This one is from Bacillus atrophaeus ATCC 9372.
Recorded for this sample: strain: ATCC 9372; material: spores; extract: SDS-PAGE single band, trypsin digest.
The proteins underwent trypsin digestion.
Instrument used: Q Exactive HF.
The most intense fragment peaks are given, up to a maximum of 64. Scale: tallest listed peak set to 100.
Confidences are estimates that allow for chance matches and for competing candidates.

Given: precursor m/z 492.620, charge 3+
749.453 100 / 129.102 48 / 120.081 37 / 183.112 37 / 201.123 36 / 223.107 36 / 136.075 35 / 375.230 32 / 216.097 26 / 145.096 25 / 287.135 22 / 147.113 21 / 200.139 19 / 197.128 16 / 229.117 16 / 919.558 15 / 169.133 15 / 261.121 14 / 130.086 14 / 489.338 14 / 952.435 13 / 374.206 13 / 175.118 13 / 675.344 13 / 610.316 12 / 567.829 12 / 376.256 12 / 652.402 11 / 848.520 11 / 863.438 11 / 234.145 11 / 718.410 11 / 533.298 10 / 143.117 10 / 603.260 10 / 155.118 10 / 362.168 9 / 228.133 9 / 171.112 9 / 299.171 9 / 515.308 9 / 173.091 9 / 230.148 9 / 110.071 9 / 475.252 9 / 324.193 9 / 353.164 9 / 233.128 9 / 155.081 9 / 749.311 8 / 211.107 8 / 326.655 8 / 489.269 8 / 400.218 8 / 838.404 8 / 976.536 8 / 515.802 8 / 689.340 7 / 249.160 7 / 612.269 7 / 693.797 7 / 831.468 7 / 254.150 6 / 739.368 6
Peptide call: EVLSQAVPYITKK
Match confidence: 0.99
Modified residues: none
Formula: C68H114N16O20
Calculated monoisotopic mass: 1474.8395 Da
Explained intensity: 49%
Bonds covered: 9 of 12
Source protein: Glycerol-3-phosphate dehydrogenase [NAD(P)+] (gpsA, A0ABM5LY45)
Taxon: Bacillus atrophaeus
Precursor neutral mass: 1474.838 Da
Residues whose order the peaks leave open: E1-V2, S4-Q5, T11-K12
Assigned peaks:
y(1) 147.113
y(3) 376.256
y(4) 489.338
y(5) 652.402
y(6) 749.453
y(6)(2+) 375.230
y(7) 848.520
y(8) 919.558
y(10)(2+) 567.829
b(2) 229.117
y(1)-18 129.102
y(1)-17 130.086
y(9)-18(2+) 515.308
y(9)-17(2+) 515.802
b(2)-18 211.107
b(3)-18 324.193
b(6)-18 610.316
a(2) 201.123
internal SQA 287.135
internal QAV 299.171
internal PYI 374.206
internal LSQA 400.218
internal PYIT 475.252
Imm-Y 136.075